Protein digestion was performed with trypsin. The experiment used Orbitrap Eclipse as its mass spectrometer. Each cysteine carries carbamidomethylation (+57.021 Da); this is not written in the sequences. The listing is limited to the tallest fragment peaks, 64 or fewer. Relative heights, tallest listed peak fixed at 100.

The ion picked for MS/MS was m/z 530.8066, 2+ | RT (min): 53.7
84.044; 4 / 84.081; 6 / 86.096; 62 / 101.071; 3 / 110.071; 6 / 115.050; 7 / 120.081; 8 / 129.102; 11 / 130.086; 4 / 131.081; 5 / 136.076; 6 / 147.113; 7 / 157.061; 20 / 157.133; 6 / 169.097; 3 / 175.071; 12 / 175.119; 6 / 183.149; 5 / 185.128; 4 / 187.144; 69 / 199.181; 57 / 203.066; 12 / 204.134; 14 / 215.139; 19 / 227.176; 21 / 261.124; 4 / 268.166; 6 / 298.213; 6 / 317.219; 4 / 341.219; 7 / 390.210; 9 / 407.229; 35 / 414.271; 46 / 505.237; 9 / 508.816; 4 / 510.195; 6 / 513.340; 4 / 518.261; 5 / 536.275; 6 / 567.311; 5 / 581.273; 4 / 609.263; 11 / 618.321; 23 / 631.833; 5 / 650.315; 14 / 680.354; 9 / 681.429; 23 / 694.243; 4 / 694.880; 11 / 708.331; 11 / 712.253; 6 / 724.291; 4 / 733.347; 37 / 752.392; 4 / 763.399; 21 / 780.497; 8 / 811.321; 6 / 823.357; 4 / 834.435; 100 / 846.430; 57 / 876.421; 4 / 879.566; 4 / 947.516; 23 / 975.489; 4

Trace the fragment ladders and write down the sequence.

With a charge of 2+, the precursor at m/z 530.8066 amounts to 1059.599 Da as a neutral molecule.

y ladder (C-terminus first), start = water + proton (19.018):
y1 147.113: +128.095 = K
y3 407.229: +260.116 = perhaps L/I + M(+15.99), or P + Y (order unknown)
y4 536.275: +129.046 = E
y5 650.315: +114.040 = N
y6 763.399: +113.084 = L/I
y7 834.435: +71.036 = A
y8 947.516: +113.081 = L/I
Going from the last y ion to the whole peptide (MH+): 113.09 = L/I

b series from the N-terminal end, starting value H+ (1.007):
b2 227.176: +226.169 = tentatively L/I + L/I
b3 298.213: +71.037 = A

From these steps alone: LLALNE[260.116 Da]K. L = Leu or Ile.

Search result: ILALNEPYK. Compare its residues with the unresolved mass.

The gap of 260.116 is PY, calculated 260.116.
Total: 1059.596 Da calculated, 1059.599 Da from the precursor.

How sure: high, 99%
Interpreted peaks: 84.044 [imm. E-H2O]; 84.081 [imm. K-NH3]; 86.096 [imm. L/I]; 129.102 [y1-H2O]; 130.086 [y1-NH3]; 136.076 [imm. Y]; 147.113 [y1]; 157.133 [internal LA-CO]; 185.128 [internal LA]; 199.181 [a2]; 227.176 [b2]; 261.124 [internal PY]; 298.213 [b3]; 407.229 [y3]; 518.261 [y4-H2O]; 536.275 [y4]; 650.315 [y5]; 763.399 [y6]; 834.435 [y7]; 947.516 [y8]
Probably mixed in: TLLDIDNTR, 2+, precursor 530.79. Ions: 175.119 [y1]; 215.139 [b2]; 390.210 [y3]; 505.237 [y4]; 618.321 [y5]; 733.347 [y6]; 846.430 [y7]